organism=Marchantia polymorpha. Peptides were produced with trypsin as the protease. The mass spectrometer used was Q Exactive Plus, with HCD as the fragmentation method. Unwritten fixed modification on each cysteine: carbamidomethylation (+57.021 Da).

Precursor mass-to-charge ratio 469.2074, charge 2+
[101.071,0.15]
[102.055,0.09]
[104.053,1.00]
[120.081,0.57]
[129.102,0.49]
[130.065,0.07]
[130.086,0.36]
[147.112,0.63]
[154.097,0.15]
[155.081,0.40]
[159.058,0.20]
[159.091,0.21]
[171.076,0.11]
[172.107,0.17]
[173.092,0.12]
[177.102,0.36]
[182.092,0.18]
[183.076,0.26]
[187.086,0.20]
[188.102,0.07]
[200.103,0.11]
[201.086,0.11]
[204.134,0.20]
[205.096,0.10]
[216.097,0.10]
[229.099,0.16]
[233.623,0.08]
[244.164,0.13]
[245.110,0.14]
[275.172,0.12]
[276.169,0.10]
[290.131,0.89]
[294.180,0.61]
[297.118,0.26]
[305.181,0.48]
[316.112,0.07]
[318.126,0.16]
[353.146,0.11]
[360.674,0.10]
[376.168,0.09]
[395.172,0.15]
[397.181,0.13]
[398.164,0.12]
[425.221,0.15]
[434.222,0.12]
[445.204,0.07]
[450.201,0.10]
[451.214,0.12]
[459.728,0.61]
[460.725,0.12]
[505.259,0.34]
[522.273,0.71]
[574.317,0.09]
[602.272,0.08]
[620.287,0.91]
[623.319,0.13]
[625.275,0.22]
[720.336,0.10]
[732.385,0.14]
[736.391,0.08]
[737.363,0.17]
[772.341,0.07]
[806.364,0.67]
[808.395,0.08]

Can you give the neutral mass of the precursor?
936.400 Da = 2 × (m/z − 1.00728).

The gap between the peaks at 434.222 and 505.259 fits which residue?
Observed 71.037, residue mass 71.037, matched to alanine (A).

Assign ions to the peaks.
y1+ +K 147.112
y2+ +G 204.134
y3+ +T 305.181
y4+ +E 434.222
y5+ +A 505.259
y6+ +D 620.287
y7+ +W 806.364
b2+ +MW 318.126
y1-H2O+ 129.102
y1-NH3+ 130.086
y6-H2O+ 602.272
y7-NH3++ 395.172
a2+ 290.131
internal AE-CO 173.092
internal AE-H2O 183.076
internal AE 201.086
internal DAE 316.112
Imm-E 102.055
Imm-M 104.053
Imm-W 159.091

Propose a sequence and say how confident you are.
1. MWDAETGK (confidence 0.99)
Likely also present: QANTPMFK (2+, m/z 468.73): b2+ 200.103, y2+ 294.180, y3+ 425.221, y4+ 522.273, y5+ 623.319, y6+ 737.363, y7+ 808.395